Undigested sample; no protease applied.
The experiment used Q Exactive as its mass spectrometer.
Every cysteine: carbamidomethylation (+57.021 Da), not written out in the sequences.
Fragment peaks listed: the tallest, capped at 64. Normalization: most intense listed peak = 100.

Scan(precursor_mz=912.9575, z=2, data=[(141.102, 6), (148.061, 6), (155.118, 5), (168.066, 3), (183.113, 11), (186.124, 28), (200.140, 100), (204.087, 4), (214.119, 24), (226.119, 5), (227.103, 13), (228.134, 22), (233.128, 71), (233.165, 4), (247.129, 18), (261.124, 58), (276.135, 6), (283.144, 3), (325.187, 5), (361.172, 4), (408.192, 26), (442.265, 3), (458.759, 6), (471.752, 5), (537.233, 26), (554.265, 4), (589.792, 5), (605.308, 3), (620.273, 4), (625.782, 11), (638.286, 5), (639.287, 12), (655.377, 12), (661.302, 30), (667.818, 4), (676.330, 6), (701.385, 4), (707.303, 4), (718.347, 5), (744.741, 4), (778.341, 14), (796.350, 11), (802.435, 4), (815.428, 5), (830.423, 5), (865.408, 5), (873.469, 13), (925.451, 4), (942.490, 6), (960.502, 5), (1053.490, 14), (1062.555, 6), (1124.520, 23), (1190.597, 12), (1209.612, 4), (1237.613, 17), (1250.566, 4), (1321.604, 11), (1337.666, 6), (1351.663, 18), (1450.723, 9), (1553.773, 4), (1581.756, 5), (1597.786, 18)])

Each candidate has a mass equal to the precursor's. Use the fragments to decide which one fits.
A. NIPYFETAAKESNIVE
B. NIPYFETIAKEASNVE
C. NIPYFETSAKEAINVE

Option C.

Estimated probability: 99%
Peak identities: 148.061 (y1); 200.140 (a2); 228.134 (b2); 247.129 (y2); 325.187 (b3); 361.172 (y3); 408.192 (PYF internal); 442.265 (KEAI internal); 471.752 (y9-H2O^2); 537.233 (PYFE internal); 638.286 (PYFET internal); 667.818 (b12-NH3^2); 676.330 (b12^2); 802.435 (y7); 830.423 (b15-H2O^2); 865.408 (b7); 873.469 (y8); 942.490 (y9-H2O); 960.502 (y9); 1190.597 (y11); 1337.666 (y12); 1351.663 (b12); 1597.786 (y14)